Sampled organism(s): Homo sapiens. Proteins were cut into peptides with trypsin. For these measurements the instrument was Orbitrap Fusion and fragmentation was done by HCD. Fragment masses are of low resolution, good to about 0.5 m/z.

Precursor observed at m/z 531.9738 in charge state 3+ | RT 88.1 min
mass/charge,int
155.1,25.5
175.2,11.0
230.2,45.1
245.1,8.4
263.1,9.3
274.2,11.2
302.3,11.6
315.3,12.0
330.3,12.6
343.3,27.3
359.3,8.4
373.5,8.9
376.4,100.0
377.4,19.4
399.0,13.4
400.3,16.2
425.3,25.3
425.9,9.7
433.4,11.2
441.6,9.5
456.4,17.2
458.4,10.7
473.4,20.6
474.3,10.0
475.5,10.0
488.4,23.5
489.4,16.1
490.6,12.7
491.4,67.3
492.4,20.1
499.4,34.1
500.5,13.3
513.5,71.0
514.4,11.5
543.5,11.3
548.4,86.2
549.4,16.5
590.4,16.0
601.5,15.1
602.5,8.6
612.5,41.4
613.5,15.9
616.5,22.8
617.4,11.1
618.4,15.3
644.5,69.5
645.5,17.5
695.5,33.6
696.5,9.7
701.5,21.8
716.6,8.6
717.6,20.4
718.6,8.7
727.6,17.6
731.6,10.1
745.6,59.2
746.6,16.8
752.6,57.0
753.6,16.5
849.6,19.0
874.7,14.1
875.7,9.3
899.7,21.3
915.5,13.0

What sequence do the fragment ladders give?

The precursor appears at m/z 531.9738 with charge 3+; its neutral mass is 1592.900 Da.

From a start of water plus a proton (19.018), the y ions read from the C-terminal end:
y1 376.4: +357.4 = K(+229.16)
y2 491.4: +115.0 = D
y3 548.4: +57.0 = G
y4 695.5: +147.1 = F
y5 752.6: +57.1 = G
y6 849.6: +97.0 = P
How far from the last y ion to MH+? 744.3 = a gap that this step does not resolve

b series read N-terminus first; origin at a proton (1.007):
b1 343.3: +342.3 = L/I with the terminal +229.16
b2 456.4: +113.1 = L/I
b3 513.5: +57.1 = G
b4 644.5: +131.0 = M
b5 745.6: +101.1 = T
b7 899.7: +154.1 = a gap (could be G + P, in either order)

The peptide that matches is [TMT6plex]-ILGMTPGFGDK[TMT6plex], with a calculated mass of 1592.900 Da. The steps do not tell L from I, so the letters chosen there are not shown by the ladders.

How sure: high
Peak annotations: 343.3 (b1), 359.3 (y1-NH3), 373.5 (b5²⁺), 376.4 (y1), 377.4 (y1 isotope), 425.3 (y6²⁺), 456.4 (b2), 473.4 (y2-H2O), 491.4 (y2), 492.4 (y2 isotope), 513.5 (b3), 514.4 (b3 isotope), 548.4 (y3), 549.4 (y3 isotope), 644.5 (b4), 645.5 (b4 isotope), 695.5 (y4), 696.5 (y4 isotope), 727.6 (b5-H2O), 745.6 (b5), 746.6 (b5 isotope), 752.6 (y5), 753.6 (y5 isotope), 849.6 (y6), 899.7 (b7)